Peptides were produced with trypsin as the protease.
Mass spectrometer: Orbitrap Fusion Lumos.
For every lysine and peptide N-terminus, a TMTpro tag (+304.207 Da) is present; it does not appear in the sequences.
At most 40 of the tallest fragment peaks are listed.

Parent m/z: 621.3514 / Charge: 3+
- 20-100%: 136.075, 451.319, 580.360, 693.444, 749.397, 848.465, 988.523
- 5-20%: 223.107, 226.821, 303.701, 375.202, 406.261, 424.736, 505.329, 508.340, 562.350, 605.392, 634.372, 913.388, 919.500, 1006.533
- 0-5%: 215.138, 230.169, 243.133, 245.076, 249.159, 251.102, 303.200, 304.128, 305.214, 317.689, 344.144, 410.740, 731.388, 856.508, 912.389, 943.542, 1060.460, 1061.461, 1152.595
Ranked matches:
1. TVQ(+0.98)DVASYLEK | secure, 99%
Mods: deamidation on Q3
Monoisotopic mass: 1861.0330 Da
Precursor error: -0.3 ppm
Explained intensity: 81%
Precursor neutral mass: 1861.032 Da
Residues the ladder does not order: none
Matched peaks: y1 (451.319) | y2 (580.360) | y3 (693.444) | y4 (856.508) | y5 (943.542) | b1 (406.261) | b2 (505.329) | b3 (634.372) | b4 (749.397) | b5 (848.465) | b6 (919.500) | b7 (1006.533) | y2-18 (562.350) | b4-18 (731.388) | b7-18 (988.523) | internal LE-28 (215.138) | internal SY-28 (223.107) | internal LE (243.133) | internal Q(+0.98)D (245.076) | internal SY (251.102) | internal VQ(+0.98)D (344.144) | immonium Y (136.075) | tag ion (305.214)